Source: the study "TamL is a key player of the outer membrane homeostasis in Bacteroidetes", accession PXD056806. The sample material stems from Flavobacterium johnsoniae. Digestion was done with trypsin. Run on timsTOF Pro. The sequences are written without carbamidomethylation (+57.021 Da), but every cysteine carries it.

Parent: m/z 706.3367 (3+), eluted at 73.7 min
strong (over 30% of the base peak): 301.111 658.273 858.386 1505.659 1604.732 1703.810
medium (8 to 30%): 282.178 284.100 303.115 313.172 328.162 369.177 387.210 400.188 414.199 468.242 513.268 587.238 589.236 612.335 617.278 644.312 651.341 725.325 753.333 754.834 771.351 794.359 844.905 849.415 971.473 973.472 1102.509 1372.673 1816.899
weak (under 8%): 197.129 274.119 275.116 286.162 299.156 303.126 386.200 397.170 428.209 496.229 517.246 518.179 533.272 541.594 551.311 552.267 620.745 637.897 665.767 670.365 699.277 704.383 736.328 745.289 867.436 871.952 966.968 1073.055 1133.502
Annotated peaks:
m/z 301.111: b3+
m/z 386.200: a4+
m/z 397.170: b4-NH3+
m/z 414.199: b4+
m/z 513.268: b5+
m/z 587.238: y4+
m/z 612.335: b6+
m/z 617.278: y10++
m/z 651.341: b7-H2O+
m/z 658.273: y5+
m/z 753.333: y13++
m/z 771.351: y6+
m/z 794.359: y14-NH3++
m/z 858.386: y7+
m/z 867.436: b9-NH3+
m/z 971.473: y8+
m/z 1102.509: y9+
m/z 1505.659: y13+
m/z 1604.732: y14+
m/z 1703.810: y15+
m/z 1816.899: y16+
Proposed sequence: N(deam)GQIVVGNTMMLSLACDHR, low; NGQ(deam)IVVGNTMMLSLACDHR, low
These differ only in where the modification sits.
Precursor neutral mass: 2115.988 Da